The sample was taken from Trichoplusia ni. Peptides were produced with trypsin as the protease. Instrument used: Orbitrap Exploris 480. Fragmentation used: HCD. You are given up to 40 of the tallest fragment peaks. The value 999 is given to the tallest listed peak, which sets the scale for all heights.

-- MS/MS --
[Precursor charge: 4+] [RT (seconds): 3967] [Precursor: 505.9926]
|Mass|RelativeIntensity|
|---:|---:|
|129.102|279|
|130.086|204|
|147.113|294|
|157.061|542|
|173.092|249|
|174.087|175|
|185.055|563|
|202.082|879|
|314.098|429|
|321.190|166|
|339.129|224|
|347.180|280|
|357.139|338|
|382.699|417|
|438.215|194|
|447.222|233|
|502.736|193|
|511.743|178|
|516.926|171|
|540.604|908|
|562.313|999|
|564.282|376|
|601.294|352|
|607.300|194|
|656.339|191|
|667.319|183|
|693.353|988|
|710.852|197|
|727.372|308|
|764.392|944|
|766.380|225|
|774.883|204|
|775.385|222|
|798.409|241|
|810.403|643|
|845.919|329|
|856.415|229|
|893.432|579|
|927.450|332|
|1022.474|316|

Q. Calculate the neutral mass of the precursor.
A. Multiplying (m/z − 1.00728) by 4 gives a neutral mass of 2019.941 Da.

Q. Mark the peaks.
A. [(562.313, "y4"), (693.353, "y5"), (764.392, "y6"), (540.604, "y13+++"), (202.082, "b2"), (810.403, "y13++"), (893.432, "y7"), (185.055, "b2-NH3"), (314.098, "b3-NH3"), (382.699, "y6++"), (564.282, "y14+++"), (845.919, "y14++"), (1022.474, "y8"), (147.113, "y1"), (347.180, "y5++"), (129.102, "y1-H2O"), (447.222, "y7++"), (775.385, "y12++ iso1"), (774.883, "y12++"), (130.086, "y1-NH3"), (710.852, "y11++"), (438.215, "y7-H2O++"), (607.300, "y15+++"), (502.736, "y8-H2O++"), (511.743, "y8++"), (174.087, "a2"), (516.926, "y12+++")]

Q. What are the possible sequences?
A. SNEAAQREIEEAMC(+57.02)RVK
Probability: 0.99

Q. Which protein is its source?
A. Probable splicing factor, arginine/serine-rich 7 (LOC113503821, A0A7E5WLV7), residues 254 to 270.

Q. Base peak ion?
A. It is y4 at m/z 562.313: the last 4 residues (CRVK), charge 1+.

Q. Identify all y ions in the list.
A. y1, y4, y5, y6, y7, y8, y11, y12, y13, y14 and y15.